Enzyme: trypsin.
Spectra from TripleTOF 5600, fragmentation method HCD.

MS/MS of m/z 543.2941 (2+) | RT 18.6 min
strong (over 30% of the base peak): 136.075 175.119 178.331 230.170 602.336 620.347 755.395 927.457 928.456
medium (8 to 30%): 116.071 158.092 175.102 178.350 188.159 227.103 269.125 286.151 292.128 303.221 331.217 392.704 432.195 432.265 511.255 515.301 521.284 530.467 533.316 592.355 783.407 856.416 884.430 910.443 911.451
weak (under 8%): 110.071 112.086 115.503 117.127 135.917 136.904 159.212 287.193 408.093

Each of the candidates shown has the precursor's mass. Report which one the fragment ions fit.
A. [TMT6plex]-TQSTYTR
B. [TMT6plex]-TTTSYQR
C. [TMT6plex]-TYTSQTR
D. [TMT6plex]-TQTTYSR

[TMT6plex]-TTTSYQR (B).

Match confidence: very strong, 99%
Fragment annotation:
- 175.119: y(1)
- 331.217: b(1)
- 432.265: b(2)
- 533.316: b(3)
- 620.347: b(4)
- 783.407: b(5)
- 911.451: b(6)
- 158.092: y(1)-NH3
- 286.151: y(2)-NH3
- 515.301: b(3)-H2O
- 602.336: b(4)-H2O
- 303.221: a(1)
- 292.128: int. YQ
- 112.086: R-NH3 immonium
- 136.075: Y immonium
- 230.170: intact tag